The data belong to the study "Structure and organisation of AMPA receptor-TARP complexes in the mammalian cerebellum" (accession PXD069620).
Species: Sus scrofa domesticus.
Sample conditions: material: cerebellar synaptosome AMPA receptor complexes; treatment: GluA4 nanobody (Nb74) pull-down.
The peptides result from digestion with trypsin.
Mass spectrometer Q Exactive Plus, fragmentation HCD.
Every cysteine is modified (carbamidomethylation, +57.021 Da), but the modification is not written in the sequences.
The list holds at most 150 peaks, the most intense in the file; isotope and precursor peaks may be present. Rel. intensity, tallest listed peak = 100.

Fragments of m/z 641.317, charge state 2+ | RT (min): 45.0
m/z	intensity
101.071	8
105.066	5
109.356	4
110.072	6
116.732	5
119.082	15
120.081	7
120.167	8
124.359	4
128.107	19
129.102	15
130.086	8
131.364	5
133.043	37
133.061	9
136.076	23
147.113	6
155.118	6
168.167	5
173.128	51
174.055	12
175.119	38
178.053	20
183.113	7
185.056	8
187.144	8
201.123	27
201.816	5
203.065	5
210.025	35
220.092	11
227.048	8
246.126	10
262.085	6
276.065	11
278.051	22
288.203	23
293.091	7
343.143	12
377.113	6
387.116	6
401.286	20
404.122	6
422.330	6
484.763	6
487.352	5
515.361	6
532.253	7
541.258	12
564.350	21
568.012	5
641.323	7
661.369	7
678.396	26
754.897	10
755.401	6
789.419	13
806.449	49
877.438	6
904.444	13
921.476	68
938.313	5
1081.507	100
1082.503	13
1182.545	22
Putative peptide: VTCDQNYLLR (very strong)
Modified residues: only the fixed ones
Chemical formula: C54H88N16O18S
Theoretical neutral mass: 1280.6183 Da
Explained intensity: 64%
Backbone bonds with an ion: 9 of 9
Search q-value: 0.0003
Observed mass: 1280.619 Da
Stretches of unproven order: none
Ion assignments: 101.071 -> Q immonium; 133.043 -> C(cam) immonium; 136.076 -> Y immonium; 173.128 -> a2; 175.119 -> y1; 183.113 -> b2-H2O; 201.123 -> b2; 262.085 -> int(TC); 276.065 -> int(CD); 288.203 -> y2; 343.143 -> b3-H2O; 377.113 -> int(TCD); 401.286 -> y3; 404.122 -> int(CDQ); 532.253 -> y8-H2O 2+; 541.258 -> y8 2+; 564.350 -> y4; 661.369 -> y5-NH3; 678.396 -> y5; 789.419 -> y6-NH3; 806.449 -> y6; 904.444 -> y7-NH3; 921.476 -> y7; 1081.507 -> y8; 1082.503 -> y8 iso1; 1182.545 -> y9